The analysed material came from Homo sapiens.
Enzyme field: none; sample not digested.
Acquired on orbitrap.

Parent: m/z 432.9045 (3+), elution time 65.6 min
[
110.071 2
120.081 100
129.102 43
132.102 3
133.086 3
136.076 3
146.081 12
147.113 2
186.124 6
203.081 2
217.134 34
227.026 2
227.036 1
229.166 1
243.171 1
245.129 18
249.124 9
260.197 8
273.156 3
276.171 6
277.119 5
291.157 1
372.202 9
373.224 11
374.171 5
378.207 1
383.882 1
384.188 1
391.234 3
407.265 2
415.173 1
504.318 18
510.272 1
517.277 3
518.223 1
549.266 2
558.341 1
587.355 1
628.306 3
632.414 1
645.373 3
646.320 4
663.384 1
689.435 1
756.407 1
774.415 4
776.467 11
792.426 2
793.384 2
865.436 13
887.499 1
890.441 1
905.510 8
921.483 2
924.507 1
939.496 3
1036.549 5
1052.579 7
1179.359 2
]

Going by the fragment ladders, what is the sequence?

The precursor ion (m/z 432.9045, charge 3+) has a neutral mass of 1295.692 Da.

y ions, from the C-terminus, starting at water plus a proton (19.018):
y1 132.102: +113.084 = L/I
y2 260.197: +128.095 = K
y3 407.265: +147.068 = F
y4 504.318: +97.053 = P
y5 632.414: +128.096 = K
y6 689.435: +57.021 = G
y7 776.467: +87.032 = S
y8 905.510: +129.043 = E
y9 1052.579: +147.069 = F
The last y ion falls 244.12 short of MH+, which corresponds to a gap that may be F + P, or L/I + M (this step gives no order)

b series, N-terminal end first, starting from the mass of a proton (1.007):
b2 245.129: +244.122 = a gap that may be F + P, or L/I + M (this step gives no order)
b 793.384: +548.255 = a gap (residues unknown)
b 890.441: +97.057 = P
MH+ - H2O - last b ion: 388.25 = a gap (residues unknown)

These singly charged ions give only part of the sequence: <244.122>FESGKPFKL. Read L as L or I.

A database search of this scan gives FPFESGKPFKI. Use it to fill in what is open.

Gap 244.122 -> FP (244.121)
The peptide's calculated mass is 1295.691 Da.

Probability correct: 99%
Explained peaks: 132.102 (y1), 260.197 (y2), 407.265 (y3), 504.318 (y4), 632.414 (y5), 689.435 (y6), 776.467 (y7), 905.510 (y8), 1052.579 (y9), 383.882 (y10+++), 245.129 (b2), 793.384 (b7), 890.441 (b8), 243.171 (y2-NH3), 887.499 (y8-H2O), 217.134 (a2), 186.124 (internal GK), 249.124 (internal FE-CO), 273.156 (internal SGK), 276.171 (internal FK), 277.119 (internal FE), 373.224 (internal KPF), 374.171 (internal PFE), 518.223 (internal PFESG), 646.320 (internal PFESGK), 120.081 (Imm-F)